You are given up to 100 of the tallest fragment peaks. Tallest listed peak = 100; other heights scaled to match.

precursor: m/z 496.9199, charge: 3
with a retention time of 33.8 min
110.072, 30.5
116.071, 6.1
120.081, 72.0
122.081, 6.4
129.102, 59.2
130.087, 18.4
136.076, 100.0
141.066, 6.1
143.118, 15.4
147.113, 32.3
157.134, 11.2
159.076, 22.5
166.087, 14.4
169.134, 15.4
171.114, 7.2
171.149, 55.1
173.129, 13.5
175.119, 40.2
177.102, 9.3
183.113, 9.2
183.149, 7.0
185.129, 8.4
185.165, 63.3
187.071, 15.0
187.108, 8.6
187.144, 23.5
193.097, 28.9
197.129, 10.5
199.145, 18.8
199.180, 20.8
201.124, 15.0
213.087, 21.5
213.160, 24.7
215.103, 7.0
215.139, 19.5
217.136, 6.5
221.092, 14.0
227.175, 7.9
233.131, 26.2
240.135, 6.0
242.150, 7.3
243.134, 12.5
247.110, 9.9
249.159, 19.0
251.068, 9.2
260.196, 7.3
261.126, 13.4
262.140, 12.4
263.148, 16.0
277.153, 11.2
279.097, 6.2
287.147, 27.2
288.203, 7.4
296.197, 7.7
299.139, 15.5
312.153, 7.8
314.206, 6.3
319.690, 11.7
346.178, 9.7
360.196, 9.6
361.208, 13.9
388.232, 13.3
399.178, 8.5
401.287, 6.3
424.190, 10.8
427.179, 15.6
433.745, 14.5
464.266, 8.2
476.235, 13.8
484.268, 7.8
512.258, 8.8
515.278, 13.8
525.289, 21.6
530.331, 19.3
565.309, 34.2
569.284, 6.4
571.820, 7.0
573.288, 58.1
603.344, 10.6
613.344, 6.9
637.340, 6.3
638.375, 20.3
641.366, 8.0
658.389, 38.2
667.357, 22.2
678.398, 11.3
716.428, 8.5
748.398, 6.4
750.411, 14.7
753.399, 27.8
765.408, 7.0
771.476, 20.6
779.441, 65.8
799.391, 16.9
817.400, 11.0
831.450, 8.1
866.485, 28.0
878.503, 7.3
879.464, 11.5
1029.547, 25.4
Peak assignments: 147.11 y1 | 262.14 y2 | 361.21 y3 | 476.24 y4 | 573.29 y5 | 287.15 y5²⁺ | 399.18 b4 | 512.26 b5 | 569.28 b6 | 817.40 b8 | 129.10 y1-H2O | 130.09 y1-NH3 | 799.39 b8-H2O | 177.10 a2 | 484.27 a5 | 110.07 Imm-H | 120.08 Imm-F
Suggested sequence: GFGHIGFTVPDVDK, 0.99
Calculated monoisotopic mass: 1487.7409 Da
Cleavages seen: 9 of 13
Observed mass: 1487.738 Da
Stretches of unproven order: G1-H4, F7-T8
Likely also present: VVM(+15.99)LYLDIHNVR [z=3] - 175.12 y1 | 199.15 b2 | 346.18 b3 | 388.23 y3 | 525.29 y4 | 638.38 y5 | 753.40 y6 | 866.49 y7 | 1029.55 y8

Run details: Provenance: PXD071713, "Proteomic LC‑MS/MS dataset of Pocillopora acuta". Species of origin: Pocillopora acuta. Sample details: material: whole larvae (pool of 10); time: stage 4 settler. The enzyme used for digestion was trypsin. The instrument in this experiment was Q Exactive HF; ions were fragmented by HCD.